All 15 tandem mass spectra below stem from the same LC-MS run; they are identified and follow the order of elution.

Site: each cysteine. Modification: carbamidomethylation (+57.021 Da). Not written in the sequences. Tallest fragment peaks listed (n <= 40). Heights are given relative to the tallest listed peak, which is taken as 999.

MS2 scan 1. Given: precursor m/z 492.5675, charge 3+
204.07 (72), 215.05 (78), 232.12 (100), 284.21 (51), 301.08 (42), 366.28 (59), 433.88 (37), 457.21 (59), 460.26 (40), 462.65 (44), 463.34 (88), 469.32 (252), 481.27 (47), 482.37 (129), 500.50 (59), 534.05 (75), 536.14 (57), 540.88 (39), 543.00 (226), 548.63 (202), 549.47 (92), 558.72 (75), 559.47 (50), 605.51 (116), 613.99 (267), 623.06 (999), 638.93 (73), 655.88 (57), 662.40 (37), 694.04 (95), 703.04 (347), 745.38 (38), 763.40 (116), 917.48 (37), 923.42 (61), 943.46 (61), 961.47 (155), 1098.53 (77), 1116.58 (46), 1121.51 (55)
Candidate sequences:
#1 ACCFARVEPTHK | 99%
Assigned peaks: a2 204.07; b2 232.12; y2 284.21; y8-H2O²⁺ 460.26; y8²⁺ 469.32; y4 482.37; y9²⁺ 543.00; y10-H2O²⁺ 613.99; y10²⁺ 623.06; y11-H2O²⁺ 694.04; y11²⁺ 703.04

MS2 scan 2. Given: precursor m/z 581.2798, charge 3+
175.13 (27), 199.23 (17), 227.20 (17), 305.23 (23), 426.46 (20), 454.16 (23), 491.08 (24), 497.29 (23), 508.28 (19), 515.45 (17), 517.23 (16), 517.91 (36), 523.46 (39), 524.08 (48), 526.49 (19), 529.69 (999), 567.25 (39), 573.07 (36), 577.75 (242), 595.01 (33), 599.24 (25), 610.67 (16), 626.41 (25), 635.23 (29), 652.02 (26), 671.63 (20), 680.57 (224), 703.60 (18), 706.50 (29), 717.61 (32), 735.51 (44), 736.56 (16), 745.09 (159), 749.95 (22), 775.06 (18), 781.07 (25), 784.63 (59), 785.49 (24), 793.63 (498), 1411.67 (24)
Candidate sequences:
#1 GVPEGNHAELEYRDR | 99%
Assigned peaks: y1 175.13; y4²⁺ 305.23; y6²⁺ 426.46; y11³⁺ 454.16; y13³⁺ 529.69; b11²⁺ 567.25; y9²⁺ 595.01; y10²⁺ 652.02; y11²⁺ 680.57; y12²⁺ 745.09; y13²⁺ 793.63

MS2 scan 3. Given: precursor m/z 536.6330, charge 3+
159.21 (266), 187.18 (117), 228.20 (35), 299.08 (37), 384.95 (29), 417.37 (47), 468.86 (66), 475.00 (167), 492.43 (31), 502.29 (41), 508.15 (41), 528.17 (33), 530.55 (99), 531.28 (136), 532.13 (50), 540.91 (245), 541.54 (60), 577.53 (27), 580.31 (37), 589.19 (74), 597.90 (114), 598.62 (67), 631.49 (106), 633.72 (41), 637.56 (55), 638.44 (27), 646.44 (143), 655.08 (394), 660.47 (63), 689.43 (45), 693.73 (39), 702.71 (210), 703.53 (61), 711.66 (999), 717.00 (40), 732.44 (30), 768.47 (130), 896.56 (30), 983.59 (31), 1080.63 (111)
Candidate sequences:
#1 SVLNNPSKHTIIER | 99%
Assigned peaks: a2 159.21; b2 187.18; y6²⁺ 384.95; y3 417.37; y12³⁺ 475.00; y8²⁺ 492.43; y4 530.55; y9²⁺ 540.91; y10²⁺ 597.90; y5 631.49; y11²⁺ 655.08; y12-H2O²⁺ 702.71; y12²⁺ 711.66; y6 768.47; y7 896.56; y8 983.59; y9 1080.63

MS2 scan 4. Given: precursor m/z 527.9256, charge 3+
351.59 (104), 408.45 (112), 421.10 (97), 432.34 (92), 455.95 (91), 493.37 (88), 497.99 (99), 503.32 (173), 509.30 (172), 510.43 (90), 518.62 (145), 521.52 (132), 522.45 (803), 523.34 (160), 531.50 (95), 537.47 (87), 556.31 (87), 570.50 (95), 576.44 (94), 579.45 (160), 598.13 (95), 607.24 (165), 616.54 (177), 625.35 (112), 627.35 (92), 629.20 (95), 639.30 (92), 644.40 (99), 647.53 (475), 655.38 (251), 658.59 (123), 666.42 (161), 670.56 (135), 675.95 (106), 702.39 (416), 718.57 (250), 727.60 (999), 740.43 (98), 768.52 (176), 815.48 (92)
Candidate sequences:
#1 KCSGCRNPITGFGK | 99%
Assigned peaks: y4 408.45; b7²⁺ or y12³⁺ 432.34; y5 509.30; b9²⁺ 537.47; b11²⁺ 616.54; y12²⁺ 647.53; b13²⁺ or y13-H2O²⁺ 718.57; y13²⁺ 727.60

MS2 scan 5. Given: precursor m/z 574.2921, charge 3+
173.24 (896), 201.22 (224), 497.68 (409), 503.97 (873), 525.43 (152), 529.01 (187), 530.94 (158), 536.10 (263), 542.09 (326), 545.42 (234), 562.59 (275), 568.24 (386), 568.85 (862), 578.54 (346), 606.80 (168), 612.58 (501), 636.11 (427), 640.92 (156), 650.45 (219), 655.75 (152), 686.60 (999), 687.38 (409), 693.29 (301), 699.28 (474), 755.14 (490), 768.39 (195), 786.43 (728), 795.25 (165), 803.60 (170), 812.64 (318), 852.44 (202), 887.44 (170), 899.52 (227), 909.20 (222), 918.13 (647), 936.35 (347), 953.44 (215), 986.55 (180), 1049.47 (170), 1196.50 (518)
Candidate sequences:
#1 PDHTDVSLAPEERVR | 99%
Assigned peaks: y13³⁺ 503.97; y9²⁺ 529.01; y14-H2O³⁺ 536.10; y14³⁺ 542.09; precursor-H2O³⁺ 568.24; y10²⁺ 578.54; y11²⁺ 636.11; y12²⁺ 686.60; y13²⁺ 755.14; y6-NH3 768.39; y14-H2O²⁺ 803.60; y14²⁺ 812.64; b9 936.35

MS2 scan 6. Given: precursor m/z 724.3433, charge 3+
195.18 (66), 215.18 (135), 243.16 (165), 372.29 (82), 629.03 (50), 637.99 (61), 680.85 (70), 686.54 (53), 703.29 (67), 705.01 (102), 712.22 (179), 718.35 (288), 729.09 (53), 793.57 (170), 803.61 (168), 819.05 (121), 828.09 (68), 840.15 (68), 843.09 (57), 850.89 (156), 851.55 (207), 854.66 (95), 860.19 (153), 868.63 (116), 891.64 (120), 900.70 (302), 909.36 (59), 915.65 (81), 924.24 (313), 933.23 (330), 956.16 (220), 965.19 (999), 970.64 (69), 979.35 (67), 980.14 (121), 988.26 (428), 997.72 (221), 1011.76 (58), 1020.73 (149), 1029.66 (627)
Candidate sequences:
#1 IEEVDEERYDTEM[Oxidation]KLQK | 90%
Assigned peaks: a2 215.18; b2 243.16; b3 372.29; precursor-H2O³⁺ 718.35; y11²⁺ 729.09; y12²⁺ 793.57; y13²⁺ 850.89; y14-H2O²⁺ 891.64; y14²⁺ 900.70; y15-H2O²⁺ 956.16; y15²⁺ 965.19; y16-H2O²⁺ 1020.73; y16²⁺ 1029.66

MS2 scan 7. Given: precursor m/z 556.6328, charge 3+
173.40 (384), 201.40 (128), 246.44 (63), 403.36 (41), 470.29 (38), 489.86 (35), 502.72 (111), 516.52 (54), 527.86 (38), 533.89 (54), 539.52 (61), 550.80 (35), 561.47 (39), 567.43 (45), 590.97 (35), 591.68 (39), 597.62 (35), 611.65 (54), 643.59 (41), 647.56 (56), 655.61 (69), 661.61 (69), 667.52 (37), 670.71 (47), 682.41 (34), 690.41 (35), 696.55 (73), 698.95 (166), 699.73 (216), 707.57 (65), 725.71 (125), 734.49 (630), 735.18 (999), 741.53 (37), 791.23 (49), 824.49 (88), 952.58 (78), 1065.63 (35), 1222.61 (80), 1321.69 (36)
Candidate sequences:
#1 SLASEDIKKSYAEVK | 99%
Assigned peaks: a2 173.40; b2 201.40; y2 246.44; b5-H2O 470.29; y14³⁺ 527.86; precursor-H2O³⁺ 550.80; y10²⁺ 590.97; b12²⁺ 647.56; y11²⁺ 655.61; y6 696.55; y12²⁺ 698.95; y13-H2O²⁺ 725.71; y13²⁺ 734.49; y14²⁺ 791.23; y7 824.49; y8 952.58; y9 1065.63; b11 1222.61

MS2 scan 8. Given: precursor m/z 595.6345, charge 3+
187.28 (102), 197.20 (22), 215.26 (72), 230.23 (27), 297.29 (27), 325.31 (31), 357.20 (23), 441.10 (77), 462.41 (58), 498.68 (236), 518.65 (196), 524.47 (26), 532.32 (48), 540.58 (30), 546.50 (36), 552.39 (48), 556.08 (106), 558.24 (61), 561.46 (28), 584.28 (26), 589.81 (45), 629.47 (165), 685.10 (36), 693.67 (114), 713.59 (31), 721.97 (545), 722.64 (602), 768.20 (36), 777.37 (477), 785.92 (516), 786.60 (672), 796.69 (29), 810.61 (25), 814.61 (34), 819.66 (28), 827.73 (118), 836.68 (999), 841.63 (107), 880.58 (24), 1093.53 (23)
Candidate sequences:
#1 ITQGQFDDRYVLSSR | 99%
Assigned peaks: a2 187.28; b2-H2O 197.20; b2 215.26; b3-H2O 325.31; y7²⁺ 441.10; y4 462.41; y8²⁺ 498.68; y13-H2O³⁺ or y13-NH3³⁺ 518.65; y13³⁺ 524.47; y9²⁺ 556.08; y5 561.46; precursor-H2O³⁺ 589.81; y10²⁺ 629.47; y11²⁺ 693.67; y12²⁺ 721.97; y13²⁺ 785.92; y14-H2O²⁺ or y14-NH3²⁺ 827.73; y14²⁺ 836.68; y7 880.58; y9-NH3 1093.53

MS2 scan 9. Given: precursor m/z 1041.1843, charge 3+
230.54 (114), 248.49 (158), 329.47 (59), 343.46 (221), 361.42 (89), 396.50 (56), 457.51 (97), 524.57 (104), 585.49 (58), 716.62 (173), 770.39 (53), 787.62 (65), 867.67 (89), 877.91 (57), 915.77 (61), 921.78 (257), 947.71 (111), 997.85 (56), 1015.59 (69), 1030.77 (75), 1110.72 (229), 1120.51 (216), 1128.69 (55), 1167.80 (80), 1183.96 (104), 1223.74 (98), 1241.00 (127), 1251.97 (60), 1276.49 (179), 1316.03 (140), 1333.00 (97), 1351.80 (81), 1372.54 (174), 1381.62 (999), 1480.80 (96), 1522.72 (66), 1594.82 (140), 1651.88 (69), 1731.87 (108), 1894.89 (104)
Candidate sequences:
#1 CSIPLANKPFVYHNEQIYCAPCAKKL | 99%
Assigned peaks: y4²⁺ 230.54; b3 361.42; y6 716.62; y7-NH3 770.39; y7 787.62; b8-NH3 867.67; y8 947.71; y9 or b10-H2O 1110.72; b10 1128.69; y19²⁺ 1183.96; y10 1223.74; y20²⁺ 1241.00; b21²⁺ 1251.97; y21²⁺ 1276.49; y22²⁺ 1333.00; y11 1351.80; y23-H2O²⁺ 1372.54; y23²⁺ 1381.62; y12 1480.80; y13 1594.82; y14 1731.87; y15 1894.89

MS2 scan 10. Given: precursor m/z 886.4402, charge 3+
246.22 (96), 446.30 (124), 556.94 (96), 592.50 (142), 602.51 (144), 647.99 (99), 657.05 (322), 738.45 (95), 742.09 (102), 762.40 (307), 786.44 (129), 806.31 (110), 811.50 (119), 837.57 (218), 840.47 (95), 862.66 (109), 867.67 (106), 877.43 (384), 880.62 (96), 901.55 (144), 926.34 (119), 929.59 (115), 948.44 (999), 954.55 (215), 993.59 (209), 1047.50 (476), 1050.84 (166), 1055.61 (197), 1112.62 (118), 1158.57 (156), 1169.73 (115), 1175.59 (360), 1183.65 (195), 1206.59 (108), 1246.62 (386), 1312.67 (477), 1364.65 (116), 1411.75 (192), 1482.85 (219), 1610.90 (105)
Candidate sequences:
#1 ATFPVRNPATGAEVAQVADCGVAEAR | 99%
Assigned peaks: y2 246.22; y4 446.30; b11²⁺ 556.94; b12²⁺ 592.50; y6 602.51; b13-H2O²⁺ 647.99; b13²⁺ 657.05; b15²⁺ 742.09; y7 762.40; b7 786.44; b16²⁺ 806.31; y8 877.43; precursor-H2O³⁺ 880.62; y9 948.44; b9 954.55; y20²⁺ 993.59; y10 1047.50; b10 1055.61; b11 1112.62; y11-NH3 1158.57; y23²⁺ 1169.73; y11 1175.59; b12 1183.65; b24²⁺ 1206.59; y12 1246.62; b13 1312.67; b14 1411.75; b15 1482.85; b16 1610.90

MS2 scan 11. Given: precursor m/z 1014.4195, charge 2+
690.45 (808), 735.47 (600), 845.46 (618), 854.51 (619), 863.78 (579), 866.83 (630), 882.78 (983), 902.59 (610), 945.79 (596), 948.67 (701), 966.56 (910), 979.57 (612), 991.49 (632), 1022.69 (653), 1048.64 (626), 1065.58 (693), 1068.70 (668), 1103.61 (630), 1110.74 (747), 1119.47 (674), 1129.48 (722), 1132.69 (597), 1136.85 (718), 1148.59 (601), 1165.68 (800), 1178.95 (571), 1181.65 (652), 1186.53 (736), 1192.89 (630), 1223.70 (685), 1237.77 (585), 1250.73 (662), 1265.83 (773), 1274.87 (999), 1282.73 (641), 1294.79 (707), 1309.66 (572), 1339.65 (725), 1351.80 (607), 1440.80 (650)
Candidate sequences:
#1 IGYYDDDGYFEPSPSM[Oxidation]R | 90%
Assigned peaks: y6 690.45; y8 966.56; y9 1129.48; y10 1186.53

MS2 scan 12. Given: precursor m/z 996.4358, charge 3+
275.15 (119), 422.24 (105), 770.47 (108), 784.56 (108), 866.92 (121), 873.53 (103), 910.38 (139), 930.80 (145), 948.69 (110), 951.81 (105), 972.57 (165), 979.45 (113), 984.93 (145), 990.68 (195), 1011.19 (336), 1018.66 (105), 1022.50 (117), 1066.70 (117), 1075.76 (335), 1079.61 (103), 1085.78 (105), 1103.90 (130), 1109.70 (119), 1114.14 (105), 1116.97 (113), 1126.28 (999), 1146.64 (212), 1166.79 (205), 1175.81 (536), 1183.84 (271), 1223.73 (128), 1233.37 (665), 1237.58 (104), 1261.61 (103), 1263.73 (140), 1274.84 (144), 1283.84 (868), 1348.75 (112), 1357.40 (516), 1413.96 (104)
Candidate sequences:
#1 CNFTDVTECQYTATGLSPGDRYEFR | 90%
Assigned peaks: b2 275.15; b3 422.24; y5 770.47; y15²⁺ 866.92; y16²⁺ 930.80; precursor-H2O³⁺ 990.68; y17²⁺ 1011.19; y8-NH3 1022.50; y18-H2O²⁺ 1066.70; y18²⁺ 1075.76; b20²⁺ 1109.70; y19-H2O²⁺ 1116.97; y19²⁺ or y9 1126.28; y20²⁺ 1175.81; y21²⁺ 1233.37; b10-H2O 1237.58; y22²⁺ 1283.84; y23²⁺ 1357.40; y24²⁺ 1413.96

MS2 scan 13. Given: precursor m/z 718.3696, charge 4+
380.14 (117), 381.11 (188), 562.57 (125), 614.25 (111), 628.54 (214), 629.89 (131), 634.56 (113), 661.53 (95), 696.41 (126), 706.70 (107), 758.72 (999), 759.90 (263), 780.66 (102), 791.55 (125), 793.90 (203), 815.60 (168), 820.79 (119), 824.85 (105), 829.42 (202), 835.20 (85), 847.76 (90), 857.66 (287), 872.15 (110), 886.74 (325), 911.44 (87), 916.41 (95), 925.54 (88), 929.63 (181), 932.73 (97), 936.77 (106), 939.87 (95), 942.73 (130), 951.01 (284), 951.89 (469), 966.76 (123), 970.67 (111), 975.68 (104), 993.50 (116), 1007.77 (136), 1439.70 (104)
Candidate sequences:
#1 SYTKSKEAWDSGVFANEIVPVTVSQK | 90%
Assigned peaks: y7²⁺ 380.14; y5 562.57; y6 661.53; y7 758.72; y7 M+1 759.90; b14²⁺ 793.90; b15-H2O²⁺ 820.79; b15²⁺ or y16-H2O²⁺ 829.42; y8 857.66; b16²⁺ 886.74; b17²⁺ 951.01; y9 970.67; b18²⁺ 1007.77; b13 1439.70

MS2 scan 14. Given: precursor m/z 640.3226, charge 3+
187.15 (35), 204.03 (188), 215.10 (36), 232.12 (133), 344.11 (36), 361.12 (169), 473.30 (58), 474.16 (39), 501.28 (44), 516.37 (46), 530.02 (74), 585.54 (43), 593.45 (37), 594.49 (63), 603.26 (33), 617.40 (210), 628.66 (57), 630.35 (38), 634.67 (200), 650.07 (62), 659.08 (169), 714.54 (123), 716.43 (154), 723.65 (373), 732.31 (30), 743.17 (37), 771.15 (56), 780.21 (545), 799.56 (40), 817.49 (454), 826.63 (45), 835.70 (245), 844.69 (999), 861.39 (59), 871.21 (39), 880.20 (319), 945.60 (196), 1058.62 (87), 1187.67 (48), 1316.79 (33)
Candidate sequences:
#1 CAELEEELKTVTNNLR | 99%
Assigned peaks: a2 204.03; b2-NH3 215.10; b2 232.12; b3 361.12; y8²⁺ 473.30; y4 516.37; y9²⁺ 530.02; y10-H2O²⁺ 585.54; b10-H2O²⁺ 593.45; y10²⁺ 594.49; b5 603.26; y5 617.40; precursor-H2O³⁺ 634.67; y11-H2O²⁺ 650.07; y11²⁺ 659.08; y12-H2O²⁺ 714.54; y6 716.43; y12²⁺ 723.65; b6 732.31; y13-H2O²⁺ 771.15; y13²⁺ 780.21; y7-H2O 799.56; y7 817.49; y14-H2O²⁺ 835.70; y14²⁺ 844.69; b7 861.39; y15-H2O²⁺ 871.21; y15²⁺ 880.20; y8 945.60; y9 1058.62; y10 1187.67; y11 1316.79

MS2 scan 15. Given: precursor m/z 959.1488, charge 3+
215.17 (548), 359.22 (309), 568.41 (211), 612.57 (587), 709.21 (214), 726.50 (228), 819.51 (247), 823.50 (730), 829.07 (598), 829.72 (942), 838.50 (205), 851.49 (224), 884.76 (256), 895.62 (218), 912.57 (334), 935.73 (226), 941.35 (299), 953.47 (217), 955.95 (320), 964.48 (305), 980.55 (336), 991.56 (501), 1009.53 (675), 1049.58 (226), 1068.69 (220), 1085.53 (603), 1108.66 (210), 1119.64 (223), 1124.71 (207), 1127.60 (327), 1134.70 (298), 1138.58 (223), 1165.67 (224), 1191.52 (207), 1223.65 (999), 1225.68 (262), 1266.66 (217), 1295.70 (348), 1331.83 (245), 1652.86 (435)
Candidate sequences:
#1 MVQWKPWEPLVEEPPADQWKWPV | 90%
Assigned peaks: y2 215.17; b3 359.22; y10²⁺ 612.57; y14-H2O²⁺ 838.50; precursor-H2O³⁺ 953.47; b8 1085.53; y9-H2O 1108.66; y10 1223.65; b10 1295.70; b13 1652.86

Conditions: This sample is of Pogona vitticeps origin. The digestion used trypsin. Instrument used: Orbitrap Fusion Lumos. Expect fragment mass errors of up to 0.5 m/z.